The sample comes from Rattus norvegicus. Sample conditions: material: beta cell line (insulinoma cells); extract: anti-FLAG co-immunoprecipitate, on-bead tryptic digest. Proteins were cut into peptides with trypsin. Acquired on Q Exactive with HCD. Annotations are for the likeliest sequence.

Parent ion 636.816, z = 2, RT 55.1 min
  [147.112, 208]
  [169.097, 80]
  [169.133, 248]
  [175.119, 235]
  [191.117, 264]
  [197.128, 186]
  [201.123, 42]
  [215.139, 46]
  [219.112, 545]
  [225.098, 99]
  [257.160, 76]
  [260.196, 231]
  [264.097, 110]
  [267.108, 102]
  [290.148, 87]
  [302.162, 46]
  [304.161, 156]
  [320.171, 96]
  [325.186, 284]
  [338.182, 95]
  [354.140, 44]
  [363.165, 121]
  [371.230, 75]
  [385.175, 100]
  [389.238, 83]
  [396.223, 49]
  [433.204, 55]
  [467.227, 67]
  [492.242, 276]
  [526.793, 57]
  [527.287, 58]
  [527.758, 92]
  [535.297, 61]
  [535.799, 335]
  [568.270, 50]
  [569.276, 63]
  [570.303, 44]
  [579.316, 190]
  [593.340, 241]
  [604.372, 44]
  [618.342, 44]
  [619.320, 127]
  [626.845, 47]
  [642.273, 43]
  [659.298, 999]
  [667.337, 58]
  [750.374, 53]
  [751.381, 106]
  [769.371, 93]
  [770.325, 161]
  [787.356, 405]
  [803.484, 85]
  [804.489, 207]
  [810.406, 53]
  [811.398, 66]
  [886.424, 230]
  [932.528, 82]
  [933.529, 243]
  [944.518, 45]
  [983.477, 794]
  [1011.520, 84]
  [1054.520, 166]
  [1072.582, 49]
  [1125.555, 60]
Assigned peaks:
y1 +R	175.119
y2 +E	304.161
y3 +E	433.204
y5 +PE	659.298
y6 +Q	787.356
y7 +V	886.424
y8 +P	983.477
y8++	492.242
y9 +A	1054.520
y9++	527.758
y10 +A	1125.555
b2 +FA	219.112
b3 +A	290.148
y5-NH3	642.273
y6-NH3	770.325
y6-H2O++	385.175
a2	191.117
internal AP	169.097
internal PV-CO	169.133
internal PV	197.128
internal PVQ	325.186
internal APVQ	396.223
Match: FAAPVQPEEER
Certainty: 0.99
Theoretical neutral mass: 1271.6146 Da
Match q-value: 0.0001
Measured neutral mass: 1271.617 Da
Residues whose order the peaks leave open: P7-E8
Another precursor seems to contribute: LSHETVTIELK [z=2] - y1 147.112, b2 201.123, y2 260.196, b3 338.182, y3 389.238, b4 467.227, b5 568.270, b6 667.337, y7 803.484, y8 932.528